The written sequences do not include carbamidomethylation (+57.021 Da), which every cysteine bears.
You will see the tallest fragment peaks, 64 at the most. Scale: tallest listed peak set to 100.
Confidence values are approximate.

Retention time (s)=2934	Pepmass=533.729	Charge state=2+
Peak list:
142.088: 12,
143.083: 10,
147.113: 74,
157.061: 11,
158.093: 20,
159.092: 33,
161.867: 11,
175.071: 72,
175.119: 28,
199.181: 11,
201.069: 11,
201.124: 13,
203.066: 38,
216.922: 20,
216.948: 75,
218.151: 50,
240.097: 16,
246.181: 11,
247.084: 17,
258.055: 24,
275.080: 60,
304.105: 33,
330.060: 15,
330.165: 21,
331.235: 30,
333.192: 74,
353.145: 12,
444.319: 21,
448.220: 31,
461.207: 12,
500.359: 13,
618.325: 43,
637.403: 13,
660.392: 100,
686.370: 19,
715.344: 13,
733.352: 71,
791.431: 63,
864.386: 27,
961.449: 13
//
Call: DSMDGLDWK - 0.99
Formula: C45H67N11O17S
Monoisotopic mass: 1065.4437 Da
Bond coverage: 6 of 8
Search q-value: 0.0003
Measured neutral mass: 1065.443 Da
Residues whose order the peaks leave open: D1-S2, G5-L6
Assigned peaks: y_1 (147.113), imm. W (159.092), a_2 (175.071), b_2 (203.066), y_2 (333.192), y_3 (448.220), y_5 (618.325), y_6-H2O (715.344), y_6 (733.352), y_7 (864.386)
Probably co-isolated: NCMTDLLAK [z=2] - y_2 (218.151), b_2 (275.080), y_3 (331.235), y_4 (444.319), y_6 (660.392), y_7 (791.431)

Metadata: The specimen is from Bos taurus. Sample details: material: anterior pituitary; time: 21 weeks of age. Digestion: trypsin. The instrument was Q Exactive HF, and the fragmentation method was HCD.